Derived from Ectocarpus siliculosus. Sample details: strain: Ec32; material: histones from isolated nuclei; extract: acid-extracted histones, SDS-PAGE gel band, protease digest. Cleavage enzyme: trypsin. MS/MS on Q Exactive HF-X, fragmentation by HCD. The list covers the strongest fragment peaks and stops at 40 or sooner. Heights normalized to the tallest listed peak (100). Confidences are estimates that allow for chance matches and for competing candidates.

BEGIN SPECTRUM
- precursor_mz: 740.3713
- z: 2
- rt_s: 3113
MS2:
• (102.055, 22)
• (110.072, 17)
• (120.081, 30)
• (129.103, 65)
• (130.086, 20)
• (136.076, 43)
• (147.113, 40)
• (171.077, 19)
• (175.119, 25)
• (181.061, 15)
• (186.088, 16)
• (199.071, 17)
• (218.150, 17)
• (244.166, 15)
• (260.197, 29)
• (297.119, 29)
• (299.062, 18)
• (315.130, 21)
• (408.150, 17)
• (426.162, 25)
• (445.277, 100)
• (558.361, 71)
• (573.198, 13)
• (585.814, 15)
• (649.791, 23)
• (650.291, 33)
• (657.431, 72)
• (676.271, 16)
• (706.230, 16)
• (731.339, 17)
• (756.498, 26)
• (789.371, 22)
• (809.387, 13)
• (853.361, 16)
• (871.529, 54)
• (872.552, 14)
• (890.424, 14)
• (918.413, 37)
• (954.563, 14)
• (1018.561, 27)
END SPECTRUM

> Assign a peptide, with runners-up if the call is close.
ESGSTM[Oxidation]DVVIGQLK 99%

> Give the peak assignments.
102.06 a1 | 129.10 y1-H2O | 130.09 y1-NH3 | 147.11 y1 | 186.09 GQ internal | 199.07 b2-H2O | 260.20 y2 | 445.28 y4 | 558.36 y5 | 657.43 y6 | 706.23 b7-H2O | 756.50 y7 | 871.53 y8 | 954.56 y9-CH4SO | 1018.56 y9

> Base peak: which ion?
The ion y4 accounts for m/z 445.277: the last 4 residues (GQLK), charge 1+.

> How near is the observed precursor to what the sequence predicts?
Using the theoretical m/z of 740.3716, one obtains an error of -0.4 ppm.

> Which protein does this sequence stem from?
glyceraldehyde-3-phosphate dehydrogenase (phosphorylating) (TPI/GAP, D7FP79), residues 134 to 147.

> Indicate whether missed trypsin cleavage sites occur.
No missed sites.